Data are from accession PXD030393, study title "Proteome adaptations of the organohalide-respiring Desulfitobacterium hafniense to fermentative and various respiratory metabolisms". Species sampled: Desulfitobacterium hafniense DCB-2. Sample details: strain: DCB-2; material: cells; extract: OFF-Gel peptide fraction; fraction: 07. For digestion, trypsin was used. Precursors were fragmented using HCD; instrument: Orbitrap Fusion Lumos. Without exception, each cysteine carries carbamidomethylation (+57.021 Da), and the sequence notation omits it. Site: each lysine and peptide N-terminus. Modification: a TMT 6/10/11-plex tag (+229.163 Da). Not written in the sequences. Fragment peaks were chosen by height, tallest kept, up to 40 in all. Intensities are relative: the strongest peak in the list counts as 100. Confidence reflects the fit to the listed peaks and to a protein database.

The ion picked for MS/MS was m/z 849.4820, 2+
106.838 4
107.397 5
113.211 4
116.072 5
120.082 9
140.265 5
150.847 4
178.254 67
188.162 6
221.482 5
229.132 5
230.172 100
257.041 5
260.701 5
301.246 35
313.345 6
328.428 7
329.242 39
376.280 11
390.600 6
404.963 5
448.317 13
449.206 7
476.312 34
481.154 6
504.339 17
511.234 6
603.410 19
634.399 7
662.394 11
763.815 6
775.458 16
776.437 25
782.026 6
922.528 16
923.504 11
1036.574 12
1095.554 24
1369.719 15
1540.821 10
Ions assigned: 120.082 -> F immonium; 230.172 -> intact tag; 301.246 -> a1; 329.242 -> b1; 376.280 -> y1; 448.317 -> a2; 476.312 -> b2; 504.339 -> y2; 603.410 -> y3; 634.399 -> a3; 662.394 -> b3; 775.458 -> y5; 776.437 -> b4; 922.528 -> y6; 923.504 -> b5; 1036.574 -> y7; 1095.554 -> b7; 1369.719 -> y9
Top hit: VFWNFGDVQK (prob. 0.99)
PTMs: only the fixed ones; Theoretical neutral mass: 1696.9343 Da; Mass error: +8.9 ppm; Explained intensity: 69%; Backbone bonds with an ion: 8 of 9; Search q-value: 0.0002; Precursor neutral mass: 1696.949 Da; Order not fixed by the main ion series: G6-D7